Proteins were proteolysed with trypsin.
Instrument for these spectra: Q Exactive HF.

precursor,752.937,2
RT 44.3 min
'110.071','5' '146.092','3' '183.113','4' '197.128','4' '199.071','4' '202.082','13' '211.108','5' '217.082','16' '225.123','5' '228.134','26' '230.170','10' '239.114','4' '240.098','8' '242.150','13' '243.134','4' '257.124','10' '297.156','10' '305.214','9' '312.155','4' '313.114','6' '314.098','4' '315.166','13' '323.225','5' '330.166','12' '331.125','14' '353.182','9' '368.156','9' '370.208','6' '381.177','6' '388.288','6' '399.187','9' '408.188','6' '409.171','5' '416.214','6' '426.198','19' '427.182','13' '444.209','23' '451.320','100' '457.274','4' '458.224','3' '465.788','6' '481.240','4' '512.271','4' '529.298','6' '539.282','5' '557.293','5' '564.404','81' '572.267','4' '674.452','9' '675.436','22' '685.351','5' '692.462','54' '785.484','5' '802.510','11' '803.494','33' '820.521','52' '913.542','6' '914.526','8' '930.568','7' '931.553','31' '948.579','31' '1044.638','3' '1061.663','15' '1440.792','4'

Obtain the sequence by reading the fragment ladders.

The precursor appears at m/z 752.937 with charge 2+; its neutral mass is 1503.859 Da.

Reading the y ions from the C-terminus, with water plus a proton (19.018) as the start:
y1 451.320: +432.302 = K(+304.21)
y2 564.404: +113.084 = L/I
y3 692.462: +128.058 = Q
y4 820.521: +128.059 = Q
y5 948.579: +128.058 = Q
y6 1061.663: +113.084 = L/I
From the end of the y ladder to the whole peptide (MH+): 443.20 = unidentified residues

b series, N-terminal residue first, counted from a proton (1.007):
b2 228.134: +227.127 = a gap that fits A + R, or L/I + N, or Q + V (order open)
b3 315.166: +87.032 = S
b4 444.209: +129.043 = E
b5 557.293: +113.084 = L/I
b6 685.351: +128.058 = Q

Together the steps give <gap 227.127>SELQQQLK[TMTpro], with each open stretch written as its mass. Each L may be isoleucine.

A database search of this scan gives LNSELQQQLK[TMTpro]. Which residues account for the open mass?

Gap 227.127 -> LN (227.127)
Calculated mass 1503.858 Da; observed 1503.859 Da.

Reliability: confident
Peak assignments: internal SE-18 199.071; internal NS 202.082; b2-17 211.108; internal SE 217.082; internal EL-18 225.123; b2 228.134; internal LQ 242.150; internal EL 243.134; internal QQ 257.124; b3-18 297.156; whole tag 305.214; internal SEL-18 312.155; internal NSE-18 313.114; b3 315.166; internal SEL 330.166; internal NSE 331.125; internal LQQ 370.208; a4 416.214; b4-18 426.198; b4-17 427.182; b4 444.209; y1 451.320; internal SELQ 458.224; a5 529.298; b5-18 539.282; b5 557.293; y2 564.404; y3-18 674.452; y3-17 675.436; b6 685.351; y3 692.462; y4-18 802.510; y4-17 803.494; y4 820.521; y5-17 931.553; y5 948.579; y6-17 1044.638; y6 1061.663